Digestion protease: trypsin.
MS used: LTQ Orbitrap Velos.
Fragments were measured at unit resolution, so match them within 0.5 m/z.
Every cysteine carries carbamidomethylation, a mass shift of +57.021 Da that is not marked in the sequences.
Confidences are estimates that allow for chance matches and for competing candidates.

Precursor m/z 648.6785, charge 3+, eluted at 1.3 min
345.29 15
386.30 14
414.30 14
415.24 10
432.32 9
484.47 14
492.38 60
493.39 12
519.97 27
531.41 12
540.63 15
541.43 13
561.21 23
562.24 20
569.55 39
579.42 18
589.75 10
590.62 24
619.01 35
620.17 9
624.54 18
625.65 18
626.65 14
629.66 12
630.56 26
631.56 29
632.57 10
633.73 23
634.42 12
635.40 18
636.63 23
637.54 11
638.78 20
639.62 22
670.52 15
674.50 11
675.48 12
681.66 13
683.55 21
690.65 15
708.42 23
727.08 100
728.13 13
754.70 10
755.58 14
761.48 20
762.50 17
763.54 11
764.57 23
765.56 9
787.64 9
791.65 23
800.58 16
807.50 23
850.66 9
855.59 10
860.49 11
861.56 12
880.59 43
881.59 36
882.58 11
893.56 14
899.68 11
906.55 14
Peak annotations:
y3 345.29
b8^2+ or b4 484.47
y4 492.38
y4 13C 493.39
b9^2+ 519.97
b10^2+ 569.55
y5 579.42
b11^2+ 619.01
y12^2+ or b12-H2O^2+ 674.50
b12^2+ 683.55
y6 708.42
b13^2+ 727.08
b14^2+ 800.58
y7 807.50
b16^2+ 899.68
y8 906.55
Best candidate: [Delta:H(2)C(2)]-VKDDLQELAVVESFPTK
Match probability: 85%
Modified residues: an acetaldehyde adduct on the N-terminus
Calculated mass: 1943.0252 Da
Precursor mass error: -5.9 ppm
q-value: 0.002
Order not fixed by the main ion series: V1-A9, P15-T16